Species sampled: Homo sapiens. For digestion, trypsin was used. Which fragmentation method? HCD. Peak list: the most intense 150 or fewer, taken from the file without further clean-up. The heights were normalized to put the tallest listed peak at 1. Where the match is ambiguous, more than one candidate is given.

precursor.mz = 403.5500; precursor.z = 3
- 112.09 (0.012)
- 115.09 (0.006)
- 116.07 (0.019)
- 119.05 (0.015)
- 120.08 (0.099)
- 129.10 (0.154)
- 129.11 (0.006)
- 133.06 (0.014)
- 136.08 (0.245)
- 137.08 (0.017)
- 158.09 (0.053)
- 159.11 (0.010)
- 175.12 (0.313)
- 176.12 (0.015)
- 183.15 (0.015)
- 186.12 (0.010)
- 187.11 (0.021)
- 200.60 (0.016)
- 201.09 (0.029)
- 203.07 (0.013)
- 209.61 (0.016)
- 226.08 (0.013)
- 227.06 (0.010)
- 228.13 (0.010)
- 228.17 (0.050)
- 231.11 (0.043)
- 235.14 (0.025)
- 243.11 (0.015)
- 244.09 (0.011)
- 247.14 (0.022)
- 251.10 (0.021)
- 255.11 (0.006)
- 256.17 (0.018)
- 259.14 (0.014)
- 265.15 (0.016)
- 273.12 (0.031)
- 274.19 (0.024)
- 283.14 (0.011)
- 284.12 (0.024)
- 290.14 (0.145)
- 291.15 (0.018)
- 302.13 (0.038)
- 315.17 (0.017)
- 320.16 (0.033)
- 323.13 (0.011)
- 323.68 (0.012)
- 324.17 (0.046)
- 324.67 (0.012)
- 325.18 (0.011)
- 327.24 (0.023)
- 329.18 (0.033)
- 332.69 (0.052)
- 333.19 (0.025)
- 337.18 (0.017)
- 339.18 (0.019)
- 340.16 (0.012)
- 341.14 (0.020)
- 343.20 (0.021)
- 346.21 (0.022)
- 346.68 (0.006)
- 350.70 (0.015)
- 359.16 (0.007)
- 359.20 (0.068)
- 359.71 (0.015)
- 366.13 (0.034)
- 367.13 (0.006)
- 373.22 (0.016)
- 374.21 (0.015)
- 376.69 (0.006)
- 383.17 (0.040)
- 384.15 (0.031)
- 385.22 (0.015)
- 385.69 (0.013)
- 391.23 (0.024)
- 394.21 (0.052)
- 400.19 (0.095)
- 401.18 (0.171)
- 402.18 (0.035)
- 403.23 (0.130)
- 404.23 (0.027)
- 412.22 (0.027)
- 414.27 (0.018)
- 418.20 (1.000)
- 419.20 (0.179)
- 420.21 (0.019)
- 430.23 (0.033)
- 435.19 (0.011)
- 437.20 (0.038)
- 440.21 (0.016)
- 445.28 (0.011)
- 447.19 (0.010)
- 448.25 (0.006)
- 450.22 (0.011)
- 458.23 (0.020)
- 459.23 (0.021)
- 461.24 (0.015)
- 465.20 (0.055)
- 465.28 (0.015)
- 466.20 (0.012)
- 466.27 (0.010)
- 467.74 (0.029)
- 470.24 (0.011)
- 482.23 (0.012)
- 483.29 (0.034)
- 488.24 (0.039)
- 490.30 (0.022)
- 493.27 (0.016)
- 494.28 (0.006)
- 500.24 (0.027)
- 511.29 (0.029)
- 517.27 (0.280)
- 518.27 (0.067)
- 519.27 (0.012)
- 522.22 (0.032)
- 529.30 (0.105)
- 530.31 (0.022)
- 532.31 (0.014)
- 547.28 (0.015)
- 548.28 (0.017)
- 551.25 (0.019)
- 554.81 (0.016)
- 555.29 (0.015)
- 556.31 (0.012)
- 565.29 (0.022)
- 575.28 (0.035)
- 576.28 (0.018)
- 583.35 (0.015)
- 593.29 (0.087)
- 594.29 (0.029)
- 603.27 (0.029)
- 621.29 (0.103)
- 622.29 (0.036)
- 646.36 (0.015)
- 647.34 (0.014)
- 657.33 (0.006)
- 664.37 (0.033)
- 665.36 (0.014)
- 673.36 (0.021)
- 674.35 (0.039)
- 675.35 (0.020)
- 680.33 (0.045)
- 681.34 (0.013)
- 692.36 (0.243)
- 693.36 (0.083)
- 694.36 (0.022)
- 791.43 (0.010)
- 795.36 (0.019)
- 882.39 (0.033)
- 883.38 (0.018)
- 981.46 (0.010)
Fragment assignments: 112.09 imm(R-NH3), 129.11 imm(R), 136.08 imm(Y), 137.08 imm(Y) isotope, 158.09 y1-NH3+, 159.11 internal VS-CO, 175.12 y1+, 176.12 y1+ isotope, 187.11 internal VS, 200.60 y3-H2O++, 201.09 y3-NH3++, 203.07 internal SD, 209.61 y3++, 228.13 internal VQ, 228.17 b2+, 244.09 internal QD, 259.14 y4++, 265.15 b5++, 273.12 y2-NH3+, 284.12 internal VSD-H2O, 290.14 y2+, 291.15 y2+ isotope, 302.13 internal VSD, 327.24 b3+, 346.68 b6++, 366.13 internal SDY, 400.19 y3-H2O+, 401.18 y3-NH3+, 402.18 y3-NH3+ isotope, 414.27 b4+, 418.20 y3+, 419.20 y3+ isotope, 420.21 y3+ 2nd isotope, 430.23 internal KVSD, 465.20 internal VSDY, 466.20 internal VSDY isotope, 500.24 y4-NH3+, 511.29 b5-H2O+, 517.27 y4+, 518.27 y4+ isotope, 529.30 b5+, 664.37 a6+, 665.36 a6+ isotope, 674.35 b6-H2O+, 675.35 b6-H2O+ isotope, 680.33 y5+, 681.34 y5+ isotope, 692.36 b6+, 693.36 b6+ isotope, 694.36 b6+ 2nd isotope, 791.43 b7+, 795.36 y6+, 882.39 y7+, 981.46 y8+
Suggested sequence: VKVSDYVQDR
ID confidence: high
Modified residues: none; Theoretical neutral mass: 1207.6197 Da; Backbone bonds with an ion: 8 of 9; Precursor neutral mass: 1207.628 Da; Stretches of unproven order: V1-K2